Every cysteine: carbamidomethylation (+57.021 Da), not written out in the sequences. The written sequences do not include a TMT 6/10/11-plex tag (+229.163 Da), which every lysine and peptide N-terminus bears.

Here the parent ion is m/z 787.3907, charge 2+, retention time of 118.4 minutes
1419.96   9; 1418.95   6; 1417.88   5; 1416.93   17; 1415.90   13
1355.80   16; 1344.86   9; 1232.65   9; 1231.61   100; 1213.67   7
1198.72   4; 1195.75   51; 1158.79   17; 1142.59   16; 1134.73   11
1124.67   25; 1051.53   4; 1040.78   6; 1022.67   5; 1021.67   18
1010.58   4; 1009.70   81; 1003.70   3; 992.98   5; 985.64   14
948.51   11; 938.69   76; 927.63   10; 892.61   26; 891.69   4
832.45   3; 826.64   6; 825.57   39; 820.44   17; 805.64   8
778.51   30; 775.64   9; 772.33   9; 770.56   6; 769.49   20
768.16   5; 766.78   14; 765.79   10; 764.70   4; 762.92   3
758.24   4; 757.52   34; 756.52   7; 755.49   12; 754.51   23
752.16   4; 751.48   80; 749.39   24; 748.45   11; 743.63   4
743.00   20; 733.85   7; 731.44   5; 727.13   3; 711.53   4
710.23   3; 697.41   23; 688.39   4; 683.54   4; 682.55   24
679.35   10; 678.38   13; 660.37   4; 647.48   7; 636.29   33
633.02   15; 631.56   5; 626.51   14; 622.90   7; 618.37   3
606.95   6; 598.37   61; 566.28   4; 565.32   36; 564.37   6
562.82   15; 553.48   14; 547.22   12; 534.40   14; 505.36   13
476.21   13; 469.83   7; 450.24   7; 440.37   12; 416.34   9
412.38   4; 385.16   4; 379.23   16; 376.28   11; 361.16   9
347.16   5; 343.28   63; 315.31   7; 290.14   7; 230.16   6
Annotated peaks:
  379.23 y3
  450.24 y4
  565.32 y5
  636.29 y6
  749.39 y7
  820.44 y8
  948.51 y10
  1231.61 y13
  343.28 b1
  440.37 b2
  626.51 b4
  754.51 b6
  825.57 b7
  938.69 b8
  1009.70 b9
  1124.67 b10
  1195.75 b11
  1355.80 b12
  361.16 y3-H2O
  547.22 y5-H2O
  618.37 y6-H2O
  731.44 y7-H2O
  1213.67 y13-H2O
  315.31 a1
  412.38 a2
  778.51 parent-H2O^2
  566.28 y5 M+1
  755.49 b6 M+1
  826.64 b7 M+1
  1010.58 b9 M+1
  1232.65 y13 M+1
Candidates:
1. LPGEGAALADACEA | 99%
Mods: only the fixed ones
Calculated mass: 1572.7657 Da
Matched intensity: 49%
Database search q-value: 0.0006
Source protein: Phosphoribosylformylglycinamidine synthase (PFAS, O15067)
Protein positions: 774-787
Organism: Homo sapiens

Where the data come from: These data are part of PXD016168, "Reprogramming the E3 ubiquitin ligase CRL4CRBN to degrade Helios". The specimen is from Homo sapiens. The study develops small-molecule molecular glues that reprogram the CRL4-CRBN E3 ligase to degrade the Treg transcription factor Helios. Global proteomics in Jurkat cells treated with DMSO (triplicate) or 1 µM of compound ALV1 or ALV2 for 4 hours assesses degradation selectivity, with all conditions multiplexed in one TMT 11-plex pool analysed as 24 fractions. The sample: run type: fraction series; strain: Jurkat; material: cells; health: T-cell acute lymphoblastic leukemia cell line; time: 4 hours; tmt channels: vehicle (DMSO) x3, ALV1 1 µM, ALV2 1 µM; fraction: 20. For digestion, trypsin was used. Spectra were acquired by CID fragmentation; the instrument was Orbitrap Fusion Lumos. Low-resolution MS/MS; allow 0.5 m/z on fragment masses.